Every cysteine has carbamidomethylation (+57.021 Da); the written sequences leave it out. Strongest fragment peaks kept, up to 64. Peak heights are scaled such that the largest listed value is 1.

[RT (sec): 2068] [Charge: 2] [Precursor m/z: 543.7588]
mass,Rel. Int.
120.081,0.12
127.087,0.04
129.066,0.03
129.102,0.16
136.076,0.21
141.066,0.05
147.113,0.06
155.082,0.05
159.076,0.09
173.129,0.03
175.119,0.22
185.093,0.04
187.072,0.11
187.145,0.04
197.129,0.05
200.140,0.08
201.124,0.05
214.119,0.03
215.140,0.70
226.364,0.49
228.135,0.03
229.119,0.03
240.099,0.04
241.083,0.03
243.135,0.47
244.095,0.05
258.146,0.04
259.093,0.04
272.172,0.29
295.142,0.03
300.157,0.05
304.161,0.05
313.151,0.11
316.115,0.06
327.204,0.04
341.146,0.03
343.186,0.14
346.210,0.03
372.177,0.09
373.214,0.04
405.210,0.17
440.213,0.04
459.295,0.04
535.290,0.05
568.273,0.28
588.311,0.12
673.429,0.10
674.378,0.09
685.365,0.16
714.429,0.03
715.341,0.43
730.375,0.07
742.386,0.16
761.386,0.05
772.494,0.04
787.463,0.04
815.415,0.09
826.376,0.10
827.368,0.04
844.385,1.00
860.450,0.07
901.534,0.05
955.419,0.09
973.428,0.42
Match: LEEFYTER - confident
Modified residues: none; Molecular formula: C49H71N11O17; Precursor mass error: +0.1 ppm; Matched intensity: 55%; Bond coverage: 7 of 7; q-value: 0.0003; Species: Homo sapiens; Stretches of unproven order: none
Interpreted peaks:
  120.081 imm F
  136.076 imm Y
  175.119 y1+
  215.140 a2+
  241.083 int. EE-H2O
  243.135 b2+
  259.093 int. EE
  304.161 y2+
  372.177 b3+
  405.210 y3+
  568.273 y4+
  715.341 y5+
  826.376 y6-H2O+
  844.385 y6+
  955.419 y7-H2O+
  973.428 y7+

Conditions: Taxon: Homo sapiens. Pan-14-3-3 antibody immunoprecipitation from 1 mg lysate on protein A/G magnetic beads, on-bead trypsin digestion, C18 desalting; nanoLC C18 50 cm, 68 min gradient, Orbitrap Exploris 480, DDA HCD positive mode. Conditions of this sample: strain: MCF7; material: cells; extract: pan-14-3-3 immunoprecipitation. Proteolytic enzyme: trypsin. How were the spectra acquired? On Orbitrap Exploris 480, using HCD.